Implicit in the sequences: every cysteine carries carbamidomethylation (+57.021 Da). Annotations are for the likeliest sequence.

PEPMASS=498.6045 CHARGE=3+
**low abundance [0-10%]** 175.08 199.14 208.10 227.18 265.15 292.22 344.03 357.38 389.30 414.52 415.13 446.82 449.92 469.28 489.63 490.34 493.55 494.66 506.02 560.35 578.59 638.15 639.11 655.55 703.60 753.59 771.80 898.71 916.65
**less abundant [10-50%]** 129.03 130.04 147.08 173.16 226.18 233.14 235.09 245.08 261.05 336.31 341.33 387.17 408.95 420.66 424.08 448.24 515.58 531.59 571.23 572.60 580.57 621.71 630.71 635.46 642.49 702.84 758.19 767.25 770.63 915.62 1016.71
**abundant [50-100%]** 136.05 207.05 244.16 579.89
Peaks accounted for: 136.05 -> imm. Y; 147.08 -> y1+; 207.05 -> a2+; 226.18 -> y2-H2O+; 235.09 -> b2+; 244.16 -> y2+; 357.38 -> y3+; 387.17 -> y10+++; 449.92 -> y8++; 531.59 -> y9++; 560.35 -> b10-H2O++; 579.89 -> y10++; 630.71 -> y11++; 642.49 -> y6+
Sequence: AYTPYKQGEVIPK
Assignment confidence: 0.99
Modifications: none; Molecular formula: C70H108N16O20; Calculated mass: 1492.7926 Da; Error: -0.6 ppm; Backbone bonds with an ion: 8 of 12; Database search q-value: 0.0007

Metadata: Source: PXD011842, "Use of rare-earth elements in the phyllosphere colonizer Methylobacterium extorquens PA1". This one is from Methylorubrum extorquens PA1. Recorded for this sample: strain: PA1; material: bacterial cells. The digest was prepared with trypsin. Run on Orbitrap Fusion, fragmented with HCD. MS2 resolution: low (0.5 m/z tolerance).